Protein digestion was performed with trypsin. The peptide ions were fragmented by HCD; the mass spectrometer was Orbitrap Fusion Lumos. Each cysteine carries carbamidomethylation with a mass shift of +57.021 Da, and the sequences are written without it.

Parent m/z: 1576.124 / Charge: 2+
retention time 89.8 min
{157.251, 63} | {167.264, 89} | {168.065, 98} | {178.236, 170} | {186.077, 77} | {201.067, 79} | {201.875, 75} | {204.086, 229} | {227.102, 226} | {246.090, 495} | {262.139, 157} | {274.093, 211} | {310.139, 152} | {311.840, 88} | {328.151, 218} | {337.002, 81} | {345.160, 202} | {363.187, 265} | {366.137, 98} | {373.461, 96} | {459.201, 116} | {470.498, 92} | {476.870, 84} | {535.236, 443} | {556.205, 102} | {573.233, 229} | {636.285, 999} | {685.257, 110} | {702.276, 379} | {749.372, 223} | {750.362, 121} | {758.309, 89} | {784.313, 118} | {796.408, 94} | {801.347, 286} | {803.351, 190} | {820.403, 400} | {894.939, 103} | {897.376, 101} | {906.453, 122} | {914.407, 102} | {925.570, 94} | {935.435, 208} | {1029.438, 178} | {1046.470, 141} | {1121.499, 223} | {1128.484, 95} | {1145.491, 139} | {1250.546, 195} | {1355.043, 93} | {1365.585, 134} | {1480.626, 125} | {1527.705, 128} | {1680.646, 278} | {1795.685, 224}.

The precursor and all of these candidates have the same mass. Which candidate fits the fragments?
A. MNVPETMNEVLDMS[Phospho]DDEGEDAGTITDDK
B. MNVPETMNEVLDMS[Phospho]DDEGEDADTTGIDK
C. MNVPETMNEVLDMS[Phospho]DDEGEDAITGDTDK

The answer is C.

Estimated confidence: very strong, 99%
Explained peaks: 262.139 (y(2)); 363.187 (y(3)); 535.236 (y(5)); 636.285 (y(6)); 749.372 (y(7)); 820.403 (y(8)); 935.435 (y(9)); 1121.499 (y(11)); 1250.546 (y(12)); 1365.585 (y(13)); 246.090 (b(2)); 345.160 (b(3)); 803.351 (b(7)); 1145.491 (b(10)); 1046.470 (y(10)-H2O); 1680.646 (y(16)-H3PO4); 1795.685 (y(17)-H3PO4); 1355.043 (y(25)-H3PO4^2); 1128.484 (b(10)-NH3); 227.102 (int. PE); 310.139 (int. PET-H2O); 328.151 (int. PET); 573.233 (int. PETMN); 702.276 (int. PETMNE)